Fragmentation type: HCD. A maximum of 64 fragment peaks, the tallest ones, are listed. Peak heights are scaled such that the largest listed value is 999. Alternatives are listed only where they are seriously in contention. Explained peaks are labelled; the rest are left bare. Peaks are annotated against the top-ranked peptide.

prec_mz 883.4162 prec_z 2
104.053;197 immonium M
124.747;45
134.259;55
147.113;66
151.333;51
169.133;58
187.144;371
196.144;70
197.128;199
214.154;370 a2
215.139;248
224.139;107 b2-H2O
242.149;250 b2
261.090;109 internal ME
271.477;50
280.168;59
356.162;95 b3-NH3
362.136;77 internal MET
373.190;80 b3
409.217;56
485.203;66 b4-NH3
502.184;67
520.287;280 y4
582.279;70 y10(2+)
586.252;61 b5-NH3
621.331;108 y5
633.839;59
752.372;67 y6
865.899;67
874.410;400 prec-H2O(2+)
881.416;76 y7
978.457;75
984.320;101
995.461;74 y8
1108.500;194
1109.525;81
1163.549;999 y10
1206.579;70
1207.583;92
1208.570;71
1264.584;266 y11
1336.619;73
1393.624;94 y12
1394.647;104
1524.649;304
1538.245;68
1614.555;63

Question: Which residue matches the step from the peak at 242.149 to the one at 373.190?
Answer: The gap amounts to 131.041; the matching residue is methionine (M) at residue mass 131.040.

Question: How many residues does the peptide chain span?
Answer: A total of 15 residues.

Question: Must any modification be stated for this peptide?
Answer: No reportable modification.

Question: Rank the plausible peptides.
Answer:
1. QLMETPANEMTPTRF 99%